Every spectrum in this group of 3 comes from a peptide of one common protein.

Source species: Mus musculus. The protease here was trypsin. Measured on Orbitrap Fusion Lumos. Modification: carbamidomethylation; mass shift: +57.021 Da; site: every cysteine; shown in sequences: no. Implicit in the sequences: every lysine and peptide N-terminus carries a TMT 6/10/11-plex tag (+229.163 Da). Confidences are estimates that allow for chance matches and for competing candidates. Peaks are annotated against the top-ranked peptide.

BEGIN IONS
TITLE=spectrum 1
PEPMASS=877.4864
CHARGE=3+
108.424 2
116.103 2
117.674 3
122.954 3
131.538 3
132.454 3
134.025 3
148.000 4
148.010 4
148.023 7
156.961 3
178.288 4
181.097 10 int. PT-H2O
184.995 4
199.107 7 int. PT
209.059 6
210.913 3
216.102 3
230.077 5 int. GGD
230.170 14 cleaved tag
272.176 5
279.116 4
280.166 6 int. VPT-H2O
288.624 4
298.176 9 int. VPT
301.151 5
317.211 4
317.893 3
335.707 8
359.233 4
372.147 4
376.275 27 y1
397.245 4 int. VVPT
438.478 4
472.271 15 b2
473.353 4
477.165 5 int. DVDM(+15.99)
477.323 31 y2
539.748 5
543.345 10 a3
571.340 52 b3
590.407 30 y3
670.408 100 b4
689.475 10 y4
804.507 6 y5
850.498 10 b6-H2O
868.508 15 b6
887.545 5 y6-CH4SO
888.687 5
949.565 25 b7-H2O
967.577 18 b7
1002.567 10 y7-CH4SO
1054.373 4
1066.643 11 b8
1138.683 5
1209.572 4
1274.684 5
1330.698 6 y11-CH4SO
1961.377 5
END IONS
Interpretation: QNVVPTVVAVGGDVDM(+15.99)DVLTK (confidence 99%)

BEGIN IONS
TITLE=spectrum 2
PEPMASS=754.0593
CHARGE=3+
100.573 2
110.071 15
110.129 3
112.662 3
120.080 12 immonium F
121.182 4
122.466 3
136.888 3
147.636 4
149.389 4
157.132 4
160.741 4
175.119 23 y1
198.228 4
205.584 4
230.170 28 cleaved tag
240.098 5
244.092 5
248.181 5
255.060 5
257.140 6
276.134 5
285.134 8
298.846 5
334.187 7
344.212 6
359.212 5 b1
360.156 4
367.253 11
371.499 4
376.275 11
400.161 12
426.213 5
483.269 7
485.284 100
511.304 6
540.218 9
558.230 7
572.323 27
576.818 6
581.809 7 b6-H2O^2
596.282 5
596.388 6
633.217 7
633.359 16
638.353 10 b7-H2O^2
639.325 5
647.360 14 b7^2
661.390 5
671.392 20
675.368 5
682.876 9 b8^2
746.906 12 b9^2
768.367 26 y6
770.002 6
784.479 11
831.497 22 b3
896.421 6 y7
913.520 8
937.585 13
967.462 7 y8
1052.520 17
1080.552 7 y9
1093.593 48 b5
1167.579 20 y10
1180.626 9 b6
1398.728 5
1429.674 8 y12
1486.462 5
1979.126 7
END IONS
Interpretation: EKDFDSLAQPSFFDR (confidence 99%)

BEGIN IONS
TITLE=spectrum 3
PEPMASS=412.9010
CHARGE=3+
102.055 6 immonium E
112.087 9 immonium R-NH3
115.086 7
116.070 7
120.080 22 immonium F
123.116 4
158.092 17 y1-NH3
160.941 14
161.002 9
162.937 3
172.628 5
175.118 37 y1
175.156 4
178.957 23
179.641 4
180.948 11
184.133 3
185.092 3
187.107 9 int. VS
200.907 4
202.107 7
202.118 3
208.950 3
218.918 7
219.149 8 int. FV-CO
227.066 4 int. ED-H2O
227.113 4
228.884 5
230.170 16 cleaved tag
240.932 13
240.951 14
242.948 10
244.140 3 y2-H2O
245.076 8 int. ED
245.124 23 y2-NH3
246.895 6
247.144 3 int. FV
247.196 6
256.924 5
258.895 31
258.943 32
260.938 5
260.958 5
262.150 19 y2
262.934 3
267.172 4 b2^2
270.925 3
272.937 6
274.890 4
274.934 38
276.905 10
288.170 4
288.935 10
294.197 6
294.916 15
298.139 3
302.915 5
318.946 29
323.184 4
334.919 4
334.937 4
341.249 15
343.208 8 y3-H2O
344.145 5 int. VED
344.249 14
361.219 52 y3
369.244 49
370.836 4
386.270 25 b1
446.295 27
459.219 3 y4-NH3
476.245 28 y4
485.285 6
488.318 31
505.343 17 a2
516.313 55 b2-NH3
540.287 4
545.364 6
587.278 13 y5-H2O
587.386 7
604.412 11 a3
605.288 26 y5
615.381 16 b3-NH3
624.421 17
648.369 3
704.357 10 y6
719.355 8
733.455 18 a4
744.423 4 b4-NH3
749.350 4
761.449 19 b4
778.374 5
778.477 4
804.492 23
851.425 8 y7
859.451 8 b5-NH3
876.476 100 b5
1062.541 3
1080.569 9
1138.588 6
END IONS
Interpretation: RFVEDVSR (confidence 99%)

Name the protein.
Collagen alpha-2(VI) chain (Col6a2, Q02788).

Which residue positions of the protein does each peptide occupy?
RFVEDVSR (869-876), QNVVPTVVAVGGDVDMDVLTK (982-1002), EKDFDSLAQPSFFDR (1014-1028).

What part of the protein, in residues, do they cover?
Out of 1034 residues, 44; that is 4%.